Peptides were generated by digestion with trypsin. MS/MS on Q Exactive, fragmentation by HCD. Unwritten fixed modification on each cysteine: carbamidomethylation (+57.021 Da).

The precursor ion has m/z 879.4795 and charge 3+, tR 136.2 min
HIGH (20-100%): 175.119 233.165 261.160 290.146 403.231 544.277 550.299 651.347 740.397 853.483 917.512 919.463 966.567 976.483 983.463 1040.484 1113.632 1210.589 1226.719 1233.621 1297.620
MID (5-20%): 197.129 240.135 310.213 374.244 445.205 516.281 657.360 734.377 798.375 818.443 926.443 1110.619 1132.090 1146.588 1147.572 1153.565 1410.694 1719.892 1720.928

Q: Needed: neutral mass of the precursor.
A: That works out to 2635.417 Da: (m/z − 1.00728) × 3.

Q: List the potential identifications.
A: FILPPSYVPVILSGLGGQM[Oxidation]TFIDR
Probability correct: 99%
Other contenders: none found

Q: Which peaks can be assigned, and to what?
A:
1040.484,y9+
233.165,a2+
261.160,b2+
544.277,int. PPSYV
976.483,y9-CH4SO+
917.512,b8+
983.463,y8+
175.119,y1+
1297.620,y12+
1113.632,b10+
1210.589,y11+
290.146,y2+
651.347,y5+
919.463,y8-CH4SO+
1226.719,b11+
1233.621,y12-CH4SO+
403.231,y3+
550.299,y4+
1146.588,y11-CH4SO+
1153.565,y10+
798.375,y6+
197.129,int. VP
374.244,b3+
445.205,int. PPSY
310.213,int. PVI
926.443,y7+
818.443,b7+
1132.090,y21++
1410.694,y13+